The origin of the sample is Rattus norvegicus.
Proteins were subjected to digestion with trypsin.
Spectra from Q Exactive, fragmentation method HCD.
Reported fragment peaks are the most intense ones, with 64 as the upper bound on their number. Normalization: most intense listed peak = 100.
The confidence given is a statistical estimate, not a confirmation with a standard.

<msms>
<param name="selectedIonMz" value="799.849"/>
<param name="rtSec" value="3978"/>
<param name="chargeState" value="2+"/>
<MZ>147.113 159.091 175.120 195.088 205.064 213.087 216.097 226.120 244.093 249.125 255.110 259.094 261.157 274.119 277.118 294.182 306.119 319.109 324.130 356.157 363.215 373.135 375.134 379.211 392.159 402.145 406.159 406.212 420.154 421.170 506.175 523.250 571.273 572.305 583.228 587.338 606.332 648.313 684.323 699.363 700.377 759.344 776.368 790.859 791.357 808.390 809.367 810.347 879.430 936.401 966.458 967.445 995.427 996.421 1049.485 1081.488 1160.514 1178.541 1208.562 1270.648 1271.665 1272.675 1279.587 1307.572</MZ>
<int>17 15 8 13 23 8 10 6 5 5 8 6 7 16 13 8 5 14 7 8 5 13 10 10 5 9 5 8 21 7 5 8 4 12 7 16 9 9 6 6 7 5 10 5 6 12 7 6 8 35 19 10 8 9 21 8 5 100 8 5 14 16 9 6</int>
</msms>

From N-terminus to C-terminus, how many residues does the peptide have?
Peptide length = 13 residues.

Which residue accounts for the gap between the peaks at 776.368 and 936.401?
The observed gap, 160.033, agrees with the residue mass of cysteine (C) with carbamidomethylation, 160.031.

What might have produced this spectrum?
{"GSFEELC[+57.0215]QNQC[+57.0215]VK": "99%"}

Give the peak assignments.
mz,ion
147.11,y1
406.21,y3
648.31,y5
776.37,y6
936.40,y7
1049.49,y8
1307.57,y10
421.17,b4
759.34,y6-NH3
1160.51,y9-H2O
274.12,b3-H2O
406.16,internal-FEE

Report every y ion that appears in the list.
y1, y3, y5, y6, y7, y8 and y10.

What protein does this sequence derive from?
Long-chain-fatty-acid--CoA ligase 5 (Acsl5, O88813), residues 604 to 616.